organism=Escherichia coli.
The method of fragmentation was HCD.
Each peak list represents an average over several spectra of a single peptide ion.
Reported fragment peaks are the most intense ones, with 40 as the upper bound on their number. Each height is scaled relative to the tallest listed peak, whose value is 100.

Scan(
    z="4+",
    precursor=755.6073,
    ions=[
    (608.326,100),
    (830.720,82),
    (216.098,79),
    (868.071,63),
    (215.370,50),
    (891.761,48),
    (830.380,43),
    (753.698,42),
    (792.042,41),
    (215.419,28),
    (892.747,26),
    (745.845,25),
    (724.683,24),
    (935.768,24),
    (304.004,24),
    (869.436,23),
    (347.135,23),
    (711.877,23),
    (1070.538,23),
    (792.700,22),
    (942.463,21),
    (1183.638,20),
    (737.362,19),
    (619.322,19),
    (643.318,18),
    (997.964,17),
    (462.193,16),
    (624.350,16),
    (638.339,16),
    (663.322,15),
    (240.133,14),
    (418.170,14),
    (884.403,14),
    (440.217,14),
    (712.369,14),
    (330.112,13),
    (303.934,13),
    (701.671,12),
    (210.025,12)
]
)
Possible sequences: {"TNMALDDSALQGFFGVDRSDRDPQHAR": "probable"}
Protein: Outer membrane protein assembly factor BamD (bamD, P0AC02)
Residues: 115-141
Stretches of unproven order: T1-N2, A9-L10, Q11-D17, R18-D20, R21-D22, P23-R27
Marked peaks: 216.098: b2; 330.112: b3-NH3; 347.135: b3; 418.170: b4; 440.217: y7^2+; 608.326: y5; 619.322: y10^2+; 663.322: y17^3+; 724.683: y19^3+; 745.845: y13-H2O^2+; 753.698: y20^3+; 792.042: y21^3+; 830.380: y22^3+; 830.720: y22^3+ 13C; 868.071: y23^3+; 891.761: y24^3+